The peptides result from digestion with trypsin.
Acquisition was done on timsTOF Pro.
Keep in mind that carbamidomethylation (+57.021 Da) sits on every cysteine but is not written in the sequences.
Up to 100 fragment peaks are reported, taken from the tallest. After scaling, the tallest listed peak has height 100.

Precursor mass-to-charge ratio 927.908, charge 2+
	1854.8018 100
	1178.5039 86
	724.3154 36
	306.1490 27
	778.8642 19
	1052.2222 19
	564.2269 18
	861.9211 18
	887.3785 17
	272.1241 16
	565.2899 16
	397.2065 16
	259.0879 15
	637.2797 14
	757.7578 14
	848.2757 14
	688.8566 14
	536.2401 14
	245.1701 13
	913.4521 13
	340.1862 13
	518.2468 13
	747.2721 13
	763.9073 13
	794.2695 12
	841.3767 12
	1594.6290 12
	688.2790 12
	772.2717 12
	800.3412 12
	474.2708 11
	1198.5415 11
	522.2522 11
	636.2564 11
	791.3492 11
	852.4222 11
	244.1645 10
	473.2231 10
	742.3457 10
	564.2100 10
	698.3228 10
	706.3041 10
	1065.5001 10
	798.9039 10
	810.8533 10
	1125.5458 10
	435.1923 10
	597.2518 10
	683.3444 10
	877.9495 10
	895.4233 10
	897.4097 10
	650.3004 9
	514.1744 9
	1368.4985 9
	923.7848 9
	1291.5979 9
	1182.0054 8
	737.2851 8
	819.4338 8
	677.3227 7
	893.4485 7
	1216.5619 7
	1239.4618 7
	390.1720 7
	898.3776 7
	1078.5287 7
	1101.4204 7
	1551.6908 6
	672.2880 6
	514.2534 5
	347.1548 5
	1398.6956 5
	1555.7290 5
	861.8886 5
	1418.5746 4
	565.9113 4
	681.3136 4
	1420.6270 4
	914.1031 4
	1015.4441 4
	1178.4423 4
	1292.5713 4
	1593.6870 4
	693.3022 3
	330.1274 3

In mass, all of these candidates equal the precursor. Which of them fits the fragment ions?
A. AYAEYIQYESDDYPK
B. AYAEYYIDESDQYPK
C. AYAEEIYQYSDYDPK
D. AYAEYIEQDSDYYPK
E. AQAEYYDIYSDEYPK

C. Matched b and y ions stand at 8 for A, 5 for B, 14 for C, 7 for D and 2 for E.

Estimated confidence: secure
Labelled peaks:
y2	244.16
b3	306.15
int(AEE)	330.13
b4	435.19
y4	522.25
b5	564.23
y5	637.28
b6	677.32
y6-H2O	706.30
y6	724.32
y13^2	810.85
y7	887.38
y8	1015.44
y9	1178.50
y10	1291.60
y11	1420.63
b13-NH3	1594.63
precursor	1854.80